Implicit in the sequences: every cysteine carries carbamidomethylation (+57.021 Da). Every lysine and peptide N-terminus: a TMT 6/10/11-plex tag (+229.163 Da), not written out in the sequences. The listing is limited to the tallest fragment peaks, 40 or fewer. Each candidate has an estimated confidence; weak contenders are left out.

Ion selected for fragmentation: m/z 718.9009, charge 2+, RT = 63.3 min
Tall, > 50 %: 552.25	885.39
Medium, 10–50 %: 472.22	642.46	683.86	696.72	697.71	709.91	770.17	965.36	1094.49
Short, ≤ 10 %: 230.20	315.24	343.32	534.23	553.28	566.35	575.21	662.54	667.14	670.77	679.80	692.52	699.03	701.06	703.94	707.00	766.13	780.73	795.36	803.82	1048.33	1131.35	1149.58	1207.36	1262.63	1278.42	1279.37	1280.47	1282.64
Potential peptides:
#1 IEGLQDYTIR	0.99
Bond coverage: 7 of 9
Source protein: LOC72520 protein (LOC72520, Q811J2)
Location: 460-469
Species: Mus musculus
Observed mass: 1435.787 Da
Fragment annotation: 552.25 = y4; 667.14 = y5; 795.36 = y6; 965.36 = y8; 1094.49 = y9; 343.32 = b1; 472.22 = b2; 642.46 = b4; 885.39 = b6; 1149.58 = b8; 1262.63 = b9; 534.23 = y4-H2O; 315.24 = a1; 709.91 = parent-H2O^2+; 553.28 = y4 iso1

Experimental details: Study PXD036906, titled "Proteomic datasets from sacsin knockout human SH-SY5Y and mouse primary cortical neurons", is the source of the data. Taxon: Mus musculus. Enzyme: trypsin. The fragmentation method was CID. Fragment masses are of low resolution, good to about 0.5 m/z.